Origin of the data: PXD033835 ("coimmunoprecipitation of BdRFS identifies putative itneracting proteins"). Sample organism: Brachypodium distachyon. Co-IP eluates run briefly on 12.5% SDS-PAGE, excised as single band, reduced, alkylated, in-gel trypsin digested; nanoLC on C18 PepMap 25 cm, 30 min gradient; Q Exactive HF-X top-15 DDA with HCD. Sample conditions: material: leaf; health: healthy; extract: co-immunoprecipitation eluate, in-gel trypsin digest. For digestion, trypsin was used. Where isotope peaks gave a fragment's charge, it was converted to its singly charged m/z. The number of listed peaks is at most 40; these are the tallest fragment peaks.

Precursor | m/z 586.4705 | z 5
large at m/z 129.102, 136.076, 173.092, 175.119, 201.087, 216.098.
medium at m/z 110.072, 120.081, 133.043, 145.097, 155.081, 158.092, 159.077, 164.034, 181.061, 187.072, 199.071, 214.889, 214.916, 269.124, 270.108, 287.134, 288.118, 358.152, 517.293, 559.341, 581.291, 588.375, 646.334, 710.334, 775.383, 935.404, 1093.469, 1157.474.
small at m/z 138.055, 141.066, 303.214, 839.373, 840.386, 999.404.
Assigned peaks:
175.119  y1
303.214  y2
581.291  y4
710.334  y5
839.373  y6
999.404  y7
1157.474  y9
216.098  b2
287.134  b3
158.092  y1-NH3
517.293  y4-CH4SO
646.334  y5-CH4SO
935.404  y7-CH4SO
1093.469  y9-CH4SO
199.071  b2-NH3
269.124  b3-H2O
270.108  b3-NH3
141.066  TG-H2O internal
145.097  AT-CO internal
155.081  AT-H2O internal
159.077  TG internal
173.092  AT internal
187.072  GE internal
201.087  AE internal
288.118  ETG internal
358.152  GHY internal
110.072  imm(H)
133.043  imm(C(cam))
136.076  imm(Y)
Suggested sequence: SQAETGEIKGHYLNATAGTC[Carbamidomethyl]EEM[Oxidation]MKR - weak / SQAETGEIKGHYLNATAGTC[Carbamidomethyl]EEMM[Oxidation]KR - weak
Observed mass: 2927.316 Da